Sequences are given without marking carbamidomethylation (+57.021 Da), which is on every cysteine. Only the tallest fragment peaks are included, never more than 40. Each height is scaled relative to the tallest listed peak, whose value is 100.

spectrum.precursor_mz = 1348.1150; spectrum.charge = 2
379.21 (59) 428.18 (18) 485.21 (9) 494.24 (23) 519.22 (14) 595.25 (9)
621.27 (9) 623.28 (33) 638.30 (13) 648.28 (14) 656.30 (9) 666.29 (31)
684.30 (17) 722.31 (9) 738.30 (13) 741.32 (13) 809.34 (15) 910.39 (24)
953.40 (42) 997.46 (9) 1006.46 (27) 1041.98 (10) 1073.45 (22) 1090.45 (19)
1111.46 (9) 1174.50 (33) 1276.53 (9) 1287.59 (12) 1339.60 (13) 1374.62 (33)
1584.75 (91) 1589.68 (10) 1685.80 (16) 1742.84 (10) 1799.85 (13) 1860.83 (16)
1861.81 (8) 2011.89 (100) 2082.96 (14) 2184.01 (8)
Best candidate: AIMENYISALNAQWHPDCFVCR, 0.90
PTMs: only the fixed ones
Precursor mass error: +0.5 ppm
Explained intensity: 18%
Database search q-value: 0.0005
Protein: LIM zinc-binding domain-containing protein (PSYICH_LOCUS10856, A0A9P0GD05)
Organism: Psylliodes chrysocephalus
Measured neutral mass: 2694.215 Da
Annotated peaks: 741.32 y5+, 953.40 y7+, 1090.45 y8+, 1276.53 y9+, 738.30 y11++, 1589.68 y12+, 1860.83 y15+, 722.31 b6+, 1742.84 b15+, 1339.60 p-NH3++

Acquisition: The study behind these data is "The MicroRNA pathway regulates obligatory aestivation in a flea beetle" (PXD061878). The analysed material came from Psylliodes chrysocephalus. Conditions of this sample: material: whole body, adult females (pool of 4). enzyme=trypsin. Data were collected with HCD fragmentation on Q Exactive.